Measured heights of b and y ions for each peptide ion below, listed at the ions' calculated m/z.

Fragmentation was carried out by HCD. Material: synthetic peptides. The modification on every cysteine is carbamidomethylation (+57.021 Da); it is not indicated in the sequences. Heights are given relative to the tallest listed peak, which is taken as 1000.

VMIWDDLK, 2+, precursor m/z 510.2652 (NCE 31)
147.113=280 [y_1] / 231.116=530 [b_2] / 260.197=770 [y_2] / 375.224=290 [y_3] / 490.251=300 [y_4] / 676.330=680 [y_5]
760.333=240 [b_6] / 789.414=1000 [y_6] / 920.455=280 [y_7]

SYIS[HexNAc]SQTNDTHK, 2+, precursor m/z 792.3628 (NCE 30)
147.113=40 [y_1] / 251.103=1000 [b_2] / 284.172=40 [y_2] / 364.187=300 [b_3] / 385.219=200 [y_3] / 465.717=90 [y_8^2+]
500.246=110 [y_4] / 614.289=130 [y_5] / 715.337=330 [y_6] / 843.396=150 [y_7] / 930.428=440 [y_8] / 1220.539=230 [y_9]
1333.623=30 [y_10]

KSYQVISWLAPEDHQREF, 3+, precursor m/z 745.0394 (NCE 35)
166.086=40 [y_1] / 216.134=50 [b_2] / 358.677=120 [y_5^2+] / 360.208=20 [b_6^2+] / 403.724=40 [b_7^2+] / 416.191=90 [y_6^2+]
480.712=60 [y_7^2+] / 496.764=20 [b_8^2+] / 507.256=50 [b_4] / 529.239=1000 [y_8^2+] / 553.306=10 [b_9^2+] / 564.757=190 [y_9^2+]
579.289=210 [y_4] / 606.325=220 [b_5] / 621.299=20 [y_10^2+] / 714.339=20 [y_11^2+] / 716.347=680 [y_5] / 719.409=210 [b_6]
757.855=20 [y_12^2+] / 759.385=20 [b_13^2+] / 806.441=310 [b_7] / 831.374=260 [y_6] / 960.417=160 [y_7] / 992.520=270 [b_8]
1057.470=980 [y_8] / 1105.604=40 [b_9] / 1128.507=340 [y_9] / 1176.641=30 [b_10] / 1241.591=80 [y_10] / 1427.670=20 [y_11]
1514.702=20 [y_12]

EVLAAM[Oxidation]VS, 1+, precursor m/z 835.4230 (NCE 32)
205.118=105 [y_2] / 229.118=968 [b_2] / 342.202=947 [b_3] / 352.154=863 [y_3] / 413.239=947 [b_4] / 423.191=253 [y_4]
484.277=1000 [b_5] / 494.228=95 [y_5] / 607.312=105 [y_6] / 631.312=884 [b_6] / 730.380=168 [b_7]